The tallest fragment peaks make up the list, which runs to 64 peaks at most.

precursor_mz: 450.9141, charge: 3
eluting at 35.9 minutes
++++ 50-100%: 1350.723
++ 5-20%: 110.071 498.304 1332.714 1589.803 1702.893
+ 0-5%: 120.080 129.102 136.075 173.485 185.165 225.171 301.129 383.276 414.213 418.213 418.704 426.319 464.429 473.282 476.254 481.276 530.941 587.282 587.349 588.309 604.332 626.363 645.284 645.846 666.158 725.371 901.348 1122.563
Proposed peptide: RLLDQHDQRGL
Conf.: 99%
Other candidates: nothing close
PTMs: none; Error: +3.0 ppm; Matched intensity: 67%; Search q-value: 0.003; Source protein: Transcription initiation factor IIE subunit beta (GTF2E2, P29084); Observed mass: 1349.720 Da; Residues the ladder does not order: R1-L3, Q8-L11
Peak identities: immonium H = 110.071; b3 = 383.276; y7-H2O(2+) = 418.213; y7-NH3(2+) = 418.704; y4 = 473.282; b4-NH3 = 481.276; b4 = 498.304; y5 = 588.309; b5 = 626.363; y6 = 725.371; p = 1350.723

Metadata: The origin of the sample is Homo sapiens. Recorded for this sample: run type: fraction series; strain: SK-N-MC expressing HLA-A*02:01; material: cells; health: Ewing sarcoma; treatment: untreated; extract: HLA class I peptides (bb7.2 immunoprecipitation); fraction: 5. Prep note: protease digestion skipped. The data come from Orbitrap Fusion.